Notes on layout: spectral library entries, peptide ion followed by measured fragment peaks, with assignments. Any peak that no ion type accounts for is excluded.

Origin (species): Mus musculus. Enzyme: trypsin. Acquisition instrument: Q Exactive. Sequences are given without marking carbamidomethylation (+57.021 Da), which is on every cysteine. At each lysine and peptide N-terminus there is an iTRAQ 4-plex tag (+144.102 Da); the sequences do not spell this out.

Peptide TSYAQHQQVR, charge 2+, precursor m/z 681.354
110.071(45)[imm H] 136.076(13)[imm Y]
145.108(49)[tag ion] 158.092(19)[y1-NH3]
175.119(68)[y1] 218.161(81)[a1]
246.156(37)[b1] 257.161(15)[y2-NH3]
266.125(26)[internal QH] 274.188(15)[y2]
315.177(12)[b2-H2O] 333.188(26)[b2]
337.161(14)[internal AQH] 389.702(10)[y6-NH3++]
394.183(19)[internal QHQ] 402.245(29)[y3]
468.256(44)[a3] 478.242(17)[b3-H2O]
480.736(20)[b7++] 496.253(46)[b3]
513.279(17)[y4-NH3] 530.303(30)[y4]
544.765(19)[b8++] 567.289(44)[b4]
650.337(17)[y5-NH3] 667.361(73)[y5]
672.352(13)[precursor-H2O++] 695.348(36)[b5]
795.422(43)[y6] 832.405(11)[b6]
849.430(11)[y7-NH3] 866.460(81)[y7]
960.468(10)[b7] 1029.521(55)[y8]
1116.552(100)[y9]
Probability correct: 99%

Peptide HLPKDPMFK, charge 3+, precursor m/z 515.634
110.071(20)[imm H] 120.081(4)[imm F]
145.108(29)[tag ion] 201.106(3)[internal PM-CO]
229.101(5)[internal PM] 254.173(4)[a1]
282.168(13)[b1] 291.215(57)[y1]
370.258(4)[internal PK] 388.232(6)[internal KD]
395.253(8)[b2] 438.283(42)[y2]
440.268(41)[b5++] 485.284(66)[internal PKD]
527.304(6)[y6++] 569.324(13)[y3]
575.831(47)[y7++] 598.369(19)[internal LPKD]
632.372(9)[y8++] 666.377(100)[y4]
713.380(3)[internal PKDPM] 781.405(7)[y5]
860.445(4)[internal PKDPMF] 1150.654(10)[y7]
Probability correct: 90%

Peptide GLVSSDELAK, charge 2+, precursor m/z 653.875
145.109(20)[tag ion] 174.134(8)[a1]
202.130(27)[b1] 213.160(2)[internal LV]
245.076(2)[internal DE] 274.187(3)[y1-NH3]
287.220(28)[a2] 290.098(2)[internal SSD]
291.215(100)[y1] 315.215(55)[b2]
362.252(39)[y2] 386.288(21)[a3]
414.283(33)[b3] 419.141(4)[internal SSDE]
475.336(21)[y3] 483.304(9)[b4-H2O]
501.315(7)[b4] 570.337(3)[b5-H2O]
586.368(8)[y4-H2O] 588.347(2)[b5]
604.379(21)[y4] 644.871(3)[precursor-H2O++]
685.366(2)[b6-H2O] 703.374(18)[b6]
719.407(8)[y5] 788.429(2)[y6-H2O]
804.425(4)[a7] 806.442(14)[y6]
832.417(18)[b7] 875.457(4)[y7-H2O]
893.470(47)[y7] 945.504(5)[b8]
992.538(17)[y8] 998.527(3)[b9-H2O]
1016.537(3)[b9] 1105.620(6)[y9]
Probability correct: 99%